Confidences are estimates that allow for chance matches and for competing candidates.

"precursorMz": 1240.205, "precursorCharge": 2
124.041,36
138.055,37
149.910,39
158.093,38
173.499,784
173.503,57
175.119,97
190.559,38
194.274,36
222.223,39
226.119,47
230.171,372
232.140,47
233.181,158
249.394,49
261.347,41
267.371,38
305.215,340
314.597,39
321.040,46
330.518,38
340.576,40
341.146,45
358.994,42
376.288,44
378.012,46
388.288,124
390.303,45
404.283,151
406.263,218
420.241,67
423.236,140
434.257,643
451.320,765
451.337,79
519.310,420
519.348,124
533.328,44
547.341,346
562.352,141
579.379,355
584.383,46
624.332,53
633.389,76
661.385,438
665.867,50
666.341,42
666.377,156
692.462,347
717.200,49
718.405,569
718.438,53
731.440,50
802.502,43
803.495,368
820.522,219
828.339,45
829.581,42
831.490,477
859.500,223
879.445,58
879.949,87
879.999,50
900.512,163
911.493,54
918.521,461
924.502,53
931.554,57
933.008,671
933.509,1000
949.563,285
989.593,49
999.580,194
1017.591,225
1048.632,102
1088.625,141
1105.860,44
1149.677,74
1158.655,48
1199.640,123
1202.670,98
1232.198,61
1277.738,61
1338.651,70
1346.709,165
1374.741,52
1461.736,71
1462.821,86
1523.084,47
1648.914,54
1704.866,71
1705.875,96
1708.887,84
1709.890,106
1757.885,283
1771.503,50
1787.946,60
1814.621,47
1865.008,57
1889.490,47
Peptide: (tmtpro)-EINGISVANQTVEQLQK(tmtpro) (0.99)
Formula: C95[13C]14H185N25[15N]4O35
Calculated monoisotopic mass: 2478.3939 Da
Explained intensity: 49%
Bonds covered: 16 of 16
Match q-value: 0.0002
Taxon: Rattus norvegicus
Observed mass: 2478.395 Da
Annotation: tag ion at 305.215, a1 at 406.263, b1 at 434.257, y1 at 451.320, a2 at 519.348, b2 at 547.341, y2-NH3 at 562.352, y2 at 579.379, a3 at 633.389, b3 at 661.385, y3 at 692.462, b4 at 718.405, y4-NH3 at 803.495, y4 at 820.522, b5 at 831.490, b6-H2O at 900.512, b6 at 918.521, y5-H2O at 931.554, y5 at 949.563, a7 at 989.593, b7-H2O at 999.580, b7 at 1017.591, y6 at 1048.632, b8 at 1088.625, y7 at 1149.677, b9 at 1202.670, y8 at 1277.738, y10 at 1462.821, y12 at 1648.914, b14 at 1787.946

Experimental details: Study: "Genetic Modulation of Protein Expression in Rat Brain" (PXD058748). Sample species: Rattus norvegicus. The sample: material: whole brain. The peptides come from proteins digested with trypsin. How were the spectra acquired? On Orbitrap Fusion, using HCD.